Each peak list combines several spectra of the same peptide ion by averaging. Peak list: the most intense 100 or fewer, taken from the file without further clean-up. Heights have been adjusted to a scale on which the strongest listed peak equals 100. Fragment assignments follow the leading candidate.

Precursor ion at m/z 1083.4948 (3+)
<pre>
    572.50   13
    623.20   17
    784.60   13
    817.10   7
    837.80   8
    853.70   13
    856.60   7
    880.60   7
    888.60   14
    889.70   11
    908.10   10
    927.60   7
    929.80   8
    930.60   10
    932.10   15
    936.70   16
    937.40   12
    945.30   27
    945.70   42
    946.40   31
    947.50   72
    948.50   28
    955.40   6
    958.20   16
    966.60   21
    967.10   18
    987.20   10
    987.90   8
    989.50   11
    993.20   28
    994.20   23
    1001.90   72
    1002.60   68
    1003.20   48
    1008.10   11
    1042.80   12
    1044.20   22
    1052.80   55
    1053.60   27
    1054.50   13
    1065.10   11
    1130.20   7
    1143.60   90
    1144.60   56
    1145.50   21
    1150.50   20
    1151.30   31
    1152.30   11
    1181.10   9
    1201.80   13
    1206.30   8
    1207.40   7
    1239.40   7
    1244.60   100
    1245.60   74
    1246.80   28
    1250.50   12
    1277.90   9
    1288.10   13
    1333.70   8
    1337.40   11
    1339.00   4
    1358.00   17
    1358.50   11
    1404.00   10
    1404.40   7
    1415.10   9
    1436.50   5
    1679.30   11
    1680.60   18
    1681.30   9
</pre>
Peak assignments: [(947.50, "y8+"), (1143.60, "y10+ +PV"), (572.50, "y10++"), (1244.60, "y11+ +T"), (958.20, "y17++"), (1288.10, "y23++"), (1339.00, "y24++ +T"), (1404.00, "y25++ +M"), (936.70, "y25+++"), (946.40, "b18++"), (1003.20, "b19++ +I"), (1151.30, "b22++ +TPV"), (1250.50, "b24++ +PT"), (1358.50, "b26++ +SE"), (937.40, "b18-H2O++"), (948.50, "y8+ isotope"), (1144.60, "y10+ isotope"), (1245.60, "y11+ isotope")]
Possible peptides: {"AAADLMTYCDAHACEDPLITPVPTSENPFR": "fairly high, 90%"}
PTMs: none
Chemical formula: C140H214N36O47S3
Calculated monoisotopic mass: 3247.4624 Da
Intensity explained: 42%
Bonds covered: 10 of 29
Order taken from the database: A1-L5, Y8-A13, C14-L18, P21-V22, P23-T24, S25-E26, N27-R30

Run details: The sample analysed here came from Rattus norvegicus. Fragmented by CID. Expect fragment mass errors of up to 0.5 m/z.